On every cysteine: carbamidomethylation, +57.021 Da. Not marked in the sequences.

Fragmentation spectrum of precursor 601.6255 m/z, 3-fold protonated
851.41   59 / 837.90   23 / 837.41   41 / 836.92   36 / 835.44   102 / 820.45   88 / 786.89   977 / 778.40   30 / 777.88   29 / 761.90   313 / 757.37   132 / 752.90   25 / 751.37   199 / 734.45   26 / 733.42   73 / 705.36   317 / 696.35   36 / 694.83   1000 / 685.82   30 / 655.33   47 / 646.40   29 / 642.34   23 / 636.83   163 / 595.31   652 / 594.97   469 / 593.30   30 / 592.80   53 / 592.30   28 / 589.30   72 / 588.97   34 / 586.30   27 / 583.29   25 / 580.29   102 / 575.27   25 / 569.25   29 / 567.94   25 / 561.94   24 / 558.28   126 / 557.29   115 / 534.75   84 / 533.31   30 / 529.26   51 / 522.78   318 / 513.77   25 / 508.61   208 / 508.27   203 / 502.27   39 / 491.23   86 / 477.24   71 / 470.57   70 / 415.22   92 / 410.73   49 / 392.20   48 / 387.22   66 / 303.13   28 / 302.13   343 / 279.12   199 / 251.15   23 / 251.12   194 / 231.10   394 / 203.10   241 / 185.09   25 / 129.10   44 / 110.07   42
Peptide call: TEALPYRMADGQWHK (very likely)
Mods: none
Molecular formula: C80H119N23O23S
Theoretical neutral mass: 1801.8570 Da
Error: -1.3 ppm
Bonds covered: 5 of 14
Fragment matches:
851.41   59 (y(14)++) / 837.90   23 (unassigned) / 837.41   41 (unassigned) / 836.92   36 (unassigned) / 835.44   102 (unassigned) / 820.45   88 (unassigned) / 786.89   977 (y(13)++) / 778.40   30 (unassigned) / 777.88   29 (y(13)-H2O++) / 761.90   313 (unassigned) / 757.37   132 (unassigned) / 752.90   25 (unassigned) / 751.37   199 (y(12)++) / 734.45   26 (unassigned) / 733.42   73 (unassigned) / 705.36   317 (unassigned) / 696.35   36 (unassigned) / 694.83   1000 (y(11)++) / 685.82   30 (y(11)-H2O++) / 655.33   47 (y(5)) / 646.40   29 (unassigned) / 642.34   23 (unassigned) / 636.83   163 (unassigned) / 595.31   652 (unassigned) / 594.97   469 (unassigned) / 593.30   30 (unassigned) / 592.80   53 (unassigned) / 592.30   28 (unassigned) / 589.30   72 (unassigned) / 588.97   34 (unassigned) / 586.30   27 (unassigned) / 583.29   25 (unassigned) / 580.29   102 (unassigned) / 575.27   25 (unassigned) / 569.25   29 (unassigned) / 567.94   25 (y(14)+++) / 561.94   24 (unassigned) / 558.28   126 (unassigned) / 557.29   115 (unassigned) / 534.75   84 (unassigned) / 533.31   30 (unassigned) / 529.26   51 (unassigned) / 522.78   318 (unassigned) / 513.77   25 (unassigned) / 508.61   208 (unassigned) / 508.27   203 (unassigned) / 502.27   39 (unassigned) / 491.23   86 (unassigned) / 477.24   71 (unassigned) / 470.57   70 (unassigned) / 415.22   92 (b(4)) / 410.73   49 (unassigned) / 392.20   48 (unassigned) / 387.22   66 (a(4)) / 303.13   28 (unassigned) / 302.13   343 (b(3)) / 279.12   199 (unassigned) / 251.15   23 (unassigned) / 251.12   194 (unassigned) / 231.10   394 (b(2)) / 203.10   241 (a(2)) / 185.09   25 (unassigned) / 129.10   44 (y(1)-H2O) / 110.07   42 (imm. H)
Probably co-isolated: MFLHLDSHSSLERTK (3+), giving 279.12 b(2); 392.20 b(3); 529.26 b(4); 533.31 y(4); 642.34 b(5); 733.42 y(6); 757.37 b(6); 820.45 y(7)

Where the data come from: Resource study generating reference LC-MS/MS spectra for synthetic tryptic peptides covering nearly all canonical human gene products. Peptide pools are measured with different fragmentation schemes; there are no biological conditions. Sample details: run type: standard. Fragmentation = HCD. These are synthetic peptides, not a digest.